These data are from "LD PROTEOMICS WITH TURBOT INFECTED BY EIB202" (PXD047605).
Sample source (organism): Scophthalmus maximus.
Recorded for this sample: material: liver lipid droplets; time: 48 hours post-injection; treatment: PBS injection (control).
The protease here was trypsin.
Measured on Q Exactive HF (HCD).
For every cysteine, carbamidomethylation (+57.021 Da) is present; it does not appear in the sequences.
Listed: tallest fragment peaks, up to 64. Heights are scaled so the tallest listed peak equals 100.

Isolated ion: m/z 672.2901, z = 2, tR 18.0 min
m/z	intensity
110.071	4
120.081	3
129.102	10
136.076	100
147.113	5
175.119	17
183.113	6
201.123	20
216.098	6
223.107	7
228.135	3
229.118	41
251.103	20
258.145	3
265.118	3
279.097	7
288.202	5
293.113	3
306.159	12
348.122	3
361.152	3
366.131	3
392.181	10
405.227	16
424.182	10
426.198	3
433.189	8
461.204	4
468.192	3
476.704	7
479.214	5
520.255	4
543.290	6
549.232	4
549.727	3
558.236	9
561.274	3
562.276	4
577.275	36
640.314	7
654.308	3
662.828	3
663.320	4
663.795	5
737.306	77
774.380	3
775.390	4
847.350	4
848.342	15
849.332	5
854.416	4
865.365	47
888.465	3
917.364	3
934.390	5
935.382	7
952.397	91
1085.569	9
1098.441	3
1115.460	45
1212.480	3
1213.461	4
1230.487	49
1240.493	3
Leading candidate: IN[Deamidated]YSQCGDVMR (high, 99%)
Mods: deamidation on N2
Molecular formula: C54H86N16O20S2
Calculated mass: 1342.5646 Da
Error: +0.8 ppm
Cleavages seen: 10 of 10
Order not shown by the fragments: none
Fragment ions:
- immonium Y, 136.076
- y1+, 175.119
- a2+, 201.123
- int. SQ, 216.098
- int. YS-CO, 223.107
- b2+, 229.118
- int. YS, 251.103
- int. N[Deamidated]Y, 279.097
- y2+, 306.159
- int. N[Deamidated]YS-H2O, 348.122
- int. N[Deamidated]YS, 366.131
- b3+, 392.181
- y3+, 405.227
- y7-H2O++, 424.182
- y7++, 433.189
- b4-H2O+, 461.204
- y8-NH3++, 468.192
- y8++, 476.704
- b4+, 479.214
- y4+, 520.255
- y9-H2O++, 549.232
- y9++, 558.236
- y5+, 577.275
- y6+, 737.306
- y7-H2O+, 847.350
- y7-NH3+, 848.342
- y7+, 865.365
- y8-H2O+, 934.390
- y8+, 952.397
- y9-NH3+, 1098.441
- y9+, 1115.460
- y10-H2O+, 1212.480
- y10-NH3+, 1213.461
- y10+, 1230.487